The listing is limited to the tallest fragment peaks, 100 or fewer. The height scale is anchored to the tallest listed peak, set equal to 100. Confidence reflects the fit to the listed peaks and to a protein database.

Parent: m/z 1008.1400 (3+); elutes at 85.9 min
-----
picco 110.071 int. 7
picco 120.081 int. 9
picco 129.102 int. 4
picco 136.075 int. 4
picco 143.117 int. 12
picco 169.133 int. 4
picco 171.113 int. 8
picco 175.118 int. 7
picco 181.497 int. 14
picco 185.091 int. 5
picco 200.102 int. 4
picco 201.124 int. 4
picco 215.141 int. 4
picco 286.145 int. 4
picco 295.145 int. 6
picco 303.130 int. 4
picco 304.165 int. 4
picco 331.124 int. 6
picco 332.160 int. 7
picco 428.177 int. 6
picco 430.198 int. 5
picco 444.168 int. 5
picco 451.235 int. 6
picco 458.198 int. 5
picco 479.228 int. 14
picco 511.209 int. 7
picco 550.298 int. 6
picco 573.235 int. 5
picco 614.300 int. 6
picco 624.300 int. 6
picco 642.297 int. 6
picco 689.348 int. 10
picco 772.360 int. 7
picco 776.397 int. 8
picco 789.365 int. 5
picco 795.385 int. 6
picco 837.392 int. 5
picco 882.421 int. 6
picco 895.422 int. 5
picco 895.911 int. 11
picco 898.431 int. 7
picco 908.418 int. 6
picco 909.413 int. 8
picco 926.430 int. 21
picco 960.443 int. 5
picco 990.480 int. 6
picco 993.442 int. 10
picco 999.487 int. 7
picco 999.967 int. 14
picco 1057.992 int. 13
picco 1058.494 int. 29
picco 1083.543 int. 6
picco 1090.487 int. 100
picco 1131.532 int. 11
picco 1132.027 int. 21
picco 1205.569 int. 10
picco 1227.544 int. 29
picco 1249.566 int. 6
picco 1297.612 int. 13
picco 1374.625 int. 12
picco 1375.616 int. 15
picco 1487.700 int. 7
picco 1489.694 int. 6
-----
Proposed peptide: AVDSGPSFFVPESNTLFHPGC[Carbamidomethyl]SPTSAASR - 99%
Monoisotopic mass: 3021.3927 Da
Error: +1.8 ppm
Cleavages seen: 14 of 28
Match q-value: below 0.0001
Residues the ladder does not order: A1-V2, S4-G5, P6-F8, V10-E12, S13-T15, G20-C21, P23-S28
Matched peaks: {"175.118": "y1", "689.348": "y7", "776.397": "y8", "993.442": "y10", "1090.487": "y11", "1227.544": "y12", "1374.625": "y13", "1487.700": "y14", "895.422": "y17^2+", "1057.992": "y20^2+", "1131.532": "y21^2+", "171.113": "b2", "286.145": "b3", "430.198": "b5", "908.418": "b9", "999.967": "y19-NH3^2+", "143.117": "a2", "185.091": "int PS", "215.141": "int TL", "295.145": "int FF", "303.130": "int SNT", "331.124": "int ESN", "332.160": "int PSF", "428.177": "int PESN", "479.228": "int PSFF", "110.071": "immonium H", "120.081": "immonium F", "1058.494": "y20^2+ M+1", "1132.027": "y21^2+ M+1"}

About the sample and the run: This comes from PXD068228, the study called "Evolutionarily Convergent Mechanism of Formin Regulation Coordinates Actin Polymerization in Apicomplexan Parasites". Taxon: Toxoplasma gondii ME49. Recorded for this sample: strain: ME49; extract: in-gel tryptic digest. The protein sample was treated with trypsin for digestion. Run on Orbitrap Eclipse.